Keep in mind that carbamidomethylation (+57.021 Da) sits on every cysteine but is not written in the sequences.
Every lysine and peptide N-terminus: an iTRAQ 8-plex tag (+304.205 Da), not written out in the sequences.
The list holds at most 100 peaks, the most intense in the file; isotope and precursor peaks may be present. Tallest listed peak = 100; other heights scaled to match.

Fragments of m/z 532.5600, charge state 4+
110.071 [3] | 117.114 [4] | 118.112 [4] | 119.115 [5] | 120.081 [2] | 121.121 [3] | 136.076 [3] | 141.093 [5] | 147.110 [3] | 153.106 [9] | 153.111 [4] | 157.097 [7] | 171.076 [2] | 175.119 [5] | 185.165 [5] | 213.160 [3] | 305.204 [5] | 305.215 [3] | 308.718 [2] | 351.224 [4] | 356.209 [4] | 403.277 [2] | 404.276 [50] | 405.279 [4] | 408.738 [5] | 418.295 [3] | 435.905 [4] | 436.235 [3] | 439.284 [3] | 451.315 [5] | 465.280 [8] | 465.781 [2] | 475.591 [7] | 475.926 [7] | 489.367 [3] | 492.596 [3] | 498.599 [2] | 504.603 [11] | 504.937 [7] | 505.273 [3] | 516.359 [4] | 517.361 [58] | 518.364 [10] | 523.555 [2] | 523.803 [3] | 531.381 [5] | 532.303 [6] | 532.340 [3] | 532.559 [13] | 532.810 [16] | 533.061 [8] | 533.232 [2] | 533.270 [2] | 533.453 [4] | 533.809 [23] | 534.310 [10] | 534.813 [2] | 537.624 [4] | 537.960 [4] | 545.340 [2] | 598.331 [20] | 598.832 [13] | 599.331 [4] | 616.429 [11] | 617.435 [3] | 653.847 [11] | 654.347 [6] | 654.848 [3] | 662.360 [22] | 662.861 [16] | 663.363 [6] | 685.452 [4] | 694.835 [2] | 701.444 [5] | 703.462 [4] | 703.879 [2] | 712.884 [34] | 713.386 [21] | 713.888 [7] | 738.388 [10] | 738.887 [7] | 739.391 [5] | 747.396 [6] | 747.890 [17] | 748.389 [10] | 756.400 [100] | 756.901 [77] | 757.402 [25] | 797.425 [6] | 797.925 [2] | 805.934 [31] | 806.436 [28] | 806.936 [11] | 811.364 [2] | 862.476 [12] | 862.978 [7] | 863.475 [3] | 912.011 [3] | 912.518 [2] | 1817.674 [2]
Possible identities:
* VLVSTQEHIDRLVASR, near certain
Modifications: only the fixed ones; Molecular formula: C85[13C]7H159N28[15N]O28; Monoisotopic mass: 2126.2115 Da; Error: -0.3 ppm; Intensity explained: 77%; Cleavages seen: 12 of 15; Residues whose order the peaks leave open: L12-S15
Labelled peaks: 110.071 (imm(H)) | 117.114 (reporter) | 118.112 (reporter) | 119.115 (reporter) | 121.121 (reporter) | 175.119 (y1) | 185.165 (LV-CO internal) | 213.160 (LV internal) | 305.215 (cleaved tag) | 351.224 (y6 2+) | 356.209 (y9 3+) | 408.738 (y7 2+) | 465.280 (y8 2+) | 465.781 (y8 2+ isotope) | 475.591 (y12 3+) | 475.926 (y12 3+ isotope) | 489.367 (a2) | 504.603 (y13 3+) | 504.937 (y13 3+ isotope) | 505.273 (y13 3+ 2nd isotope) | 517.361 (b2) | 518.364 (b2 isotope) | 532.559 (prec 4+) | 532.810 (prec 4+ isotope) | 533.061 (prec 4+ 2nd isotope) | 537.624 (y14 3+) | 537.960 (y14 3+ isotope) | 545.340 (y5) | 598.331 (y10 2+) | 598.832 (y10 2+ isotope) | 599.331 (y10 2+ 2nd isotope) | 616.429 (b3) | 617.435 (b3 isotope) | 653.847 (y11-NH3 2+) | 654.347 (y11-NH3 2+ isotope) | 654.848 (y11-NH3 2+ 2nd isotope) | 662.360 (y11 2+) | 662.861 (y11 2+ isotope) | 663.363 (y11 2+ 2nd isotope) | 685.452 (b4-H2O) | 701.444 (y6) | 703.462 (b4) | 703.879 (y12-H2O 2+) | 712.884 (y12 2+) | 713.386 (y12 2+ isotope) | 713.888 (y12 2+ 2nd isotope) | 747.396 (y13-H2O 2+) | 747.890 (y13-NH3 2+) | 748.389 (y13-NH3 2+ isotope) | 756.400 (y13 2+) | 756.901 (y13 2+ isotope) | 757.402 (y13 2+ 2nd isotope) | 797.425 (y14-NH3 2+) | 797.925 (y14-NH3 2+ isotope) | 805.934 (y14 2+) | 806.436 (y14 2+ isotope) | 806.936 (y14 2+ 2nd isotope) | 862.476 (y15 2+) | 862.978 (y15 2+ isotope) | 863.475 (y15 2+ 2nd isotope)

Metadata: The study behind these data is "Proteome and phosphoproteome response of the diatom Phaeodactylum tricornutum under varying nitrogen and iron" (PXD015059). The sample comes from Phaeodactylum tricornutum. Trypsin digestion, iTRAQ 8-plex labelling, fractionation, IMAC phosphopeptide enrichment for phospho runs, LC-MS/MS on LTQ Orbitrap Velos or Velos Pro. Sample conditions: material: cells; fraction: fraction 2. The data come from LTQ Orbitrap Velos.